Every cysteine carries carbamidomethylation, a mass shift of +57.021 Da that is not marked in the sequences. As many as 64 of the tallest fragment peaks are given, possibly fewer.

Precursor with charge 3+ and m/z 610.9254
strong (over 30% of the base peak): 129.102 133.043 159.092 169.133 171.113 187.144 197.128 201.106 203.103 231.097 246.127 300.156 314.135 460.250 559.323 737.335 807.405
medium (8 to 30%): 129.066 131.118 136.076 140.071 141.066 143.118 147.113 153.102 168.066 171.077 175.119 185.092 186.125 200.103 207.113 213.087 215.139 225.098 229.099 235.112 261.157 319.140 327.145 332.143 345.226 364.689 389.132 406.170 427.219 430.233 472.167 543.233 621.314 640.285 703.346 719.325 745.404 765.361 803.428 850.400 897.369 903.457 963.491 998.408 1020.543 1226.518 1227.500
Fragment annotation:
| m/z | ion |
|---|---|
| 133.043 | imm. C(cam) |
| 136.076 | imm. Y |
| 203.103 | a2+ |
| 213.087 | b2-H2O+ |
| 231.097 | b2+ |
| 314.135 | b3-H2O+ |
| 319.140 | y2+ |
| 332.143 | b3+ |
| 389.132 | int(CPM) |
| 406.170 | y3+ |
| 427.219 | b4-H2O+ |
| 543.233 | y4+ |
| 640.285 | y5+ |
| 719.325 | y6-H2O+ |
| 737.335 | y6+ |
| 897.369 | y7+ |
| 998.408 | y8+ |
| 1226.518 | y10+ |
Hits: {"TETLCPMTCPPHSHY": 0.99}
Elemental formula: C77H115N21O25S3
Calculated mass: 1829.7535 Da
Error: +0.5 ppm
Matched intensity: 35%
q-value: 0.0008
Source protein: Mucin-2 (Fcgbpl1, E9PVG8)
Position in protein: 710-724
Observed mass: 1829.754 Da
Cleavage: one end was not made by the enzyme
Order taken from the database: T1-E2, L4-C5, P6-M7, H14-Y15

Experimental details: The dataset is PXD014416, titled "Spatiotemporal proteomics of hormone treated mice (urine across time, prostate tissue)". Taxon: Mus musculus. Sample details: material: prostate; treatment: untreated; time: 8 weeks. Proteins were cut into peptides with trypsin. Tandem mass spectra were obtained on Q Exactive by means of HCD fragmentation.